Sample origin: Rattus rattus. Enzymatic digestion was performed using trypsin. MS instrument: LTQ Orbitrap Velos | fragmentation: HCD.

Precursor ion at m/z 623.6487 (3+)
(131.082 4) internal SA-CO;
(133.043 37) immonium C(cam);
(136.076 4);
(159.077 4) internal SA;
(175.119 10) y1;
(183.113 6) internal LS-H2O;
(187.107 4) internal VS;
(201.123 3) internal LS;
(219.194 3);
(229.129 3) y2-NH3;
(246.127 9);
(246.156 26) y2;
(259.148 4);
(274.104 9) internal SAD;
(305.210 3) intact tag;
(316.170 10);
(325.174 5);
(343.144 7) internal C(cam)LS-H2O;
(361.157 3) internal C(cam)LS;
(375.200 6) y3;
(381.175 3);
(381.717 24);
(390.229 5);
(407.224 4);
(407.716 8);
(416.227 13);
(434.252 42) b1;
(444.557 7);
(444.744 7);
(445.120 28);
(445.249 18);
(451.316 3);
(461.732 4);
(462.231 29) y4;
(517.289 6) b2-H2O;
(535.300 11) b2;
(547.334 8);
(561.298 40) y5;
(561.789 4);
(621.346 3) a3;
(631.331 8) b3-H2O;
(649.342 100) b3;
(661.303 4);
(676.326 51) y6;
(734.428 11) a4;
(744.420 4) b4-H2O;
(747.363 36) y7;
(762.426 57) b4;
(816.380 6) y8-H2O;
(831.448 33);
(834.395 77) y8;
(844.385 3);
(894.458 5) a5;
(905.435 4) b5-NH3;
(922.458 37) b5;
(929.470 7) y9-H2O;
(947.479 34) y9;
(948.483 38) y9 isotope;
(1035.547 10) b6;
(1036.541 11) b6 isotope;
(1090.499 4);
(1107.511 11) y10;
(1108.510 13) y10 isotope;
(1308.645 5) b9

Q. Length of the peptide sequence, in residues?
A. 14 residues in total.

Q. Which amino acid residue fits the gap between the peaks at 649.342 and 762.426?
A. The gap equals 113.084 and corresponds to leucine or isoleucine (L/I), which has a residue mass of 113.084.

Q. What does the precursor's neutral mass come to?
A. First m/z − 1.00728, then × 3: 1867.924 Da.

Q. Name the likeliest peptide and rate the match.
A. (itraq8)-ETNLC(cam)LSADVSEAR
Assignment confidence: confident

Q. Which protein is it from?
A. Uridine 5'-monophosphate synthase (Umps, A0ABK0M2N2, Rattus norvegicus), residues 251 to 264.

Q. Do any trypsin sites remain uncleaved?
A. Zero missed sites.

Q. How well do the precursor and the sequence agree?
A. The calculated m/z comes out at 623.6490, for an error of -0.5 ppm.